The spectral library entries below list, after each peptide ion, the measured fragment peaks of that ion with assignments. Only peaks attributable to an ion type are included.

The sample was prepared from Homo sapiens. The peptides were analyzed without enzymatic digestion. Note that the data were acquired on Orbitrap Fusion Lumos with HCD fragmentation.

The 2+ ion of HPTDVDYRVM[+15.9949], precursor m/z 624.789
110.0714: 35 "imm(H)"
136.0757: 2 "imm(Y)"
166.0529: 3 "y1"
171.1125: 5 "PT-CO internal"
199.1080: 5 "PT internal"
235.1189: 100 "b2"
265.1207: 3 "y2"
296.1233: 2 "PTD-H2O internal"
314.1346: 6 "PTD internal"
433.1836: 3 "b4-H2O"
451.1940: 2 "b4"
483.7247: 2 "b8-H2O^2+"
484.2171: 5 "b8-NH3^2+"
520.2883: 14 "y4-CH4SO"
524.2573: 6 "y9-CH4SO^2+"
528.2286: 5 "PTDVD internal"
547.2550: 4 "y9-H2O^2+"
556.2579: 26 "y9^2+"
584.2856: 52 "y4"
592.7891: 20 "parent-CH4SO^2+"
615.7827: 54 "parent-H2O^2+"
647.2785: 12 "b6-H2O"
665.2884: 9 "b6"
699.3143: 10 "y5"
734.3801: 4 "y6-CH4SO"
798.3835: 13 "y6"
849.4091: 9 "y7-CH4SO"
913.4080: 20 "y7"
950.4575: 16 "y8-CH4SO"
996.4443: 34 "y8-H2O"
1014.4557: 39 "y8"
1047.5117: 20 "y9-CH4SO"
1093.5013: 6 "y9-H2O"
1111.5083: 35 "y9"
Estimated probability: 99%

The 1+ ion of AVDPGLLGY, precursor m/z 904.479
136.0757: 15 "imm(Y)"
171.1131: 12 "b2"
268.1653: 100 "PGL internal"
270.1085: 27 "DPG internal"
284.1977: 9 "GLL internal"
286.1394: 12 "b3"
312.1556: 15 "VDP internal"
355.1982: 15 "a4"
381.2499: 48 "PGLL internal"
383.1915: 28 "b4"
412.2178: 12 "a5"
422.2052: 10 "b5-H2O"
438.2717: 15 "PGLLG internal"
440.2135: 57 "b5"
525.3041: 14 "a6"
553.2981: 71 "b6"
619.3443: 75 "y6"
666.3808: 38 "b7"
723.4080: 10 "b8"
Estimated probability: 99%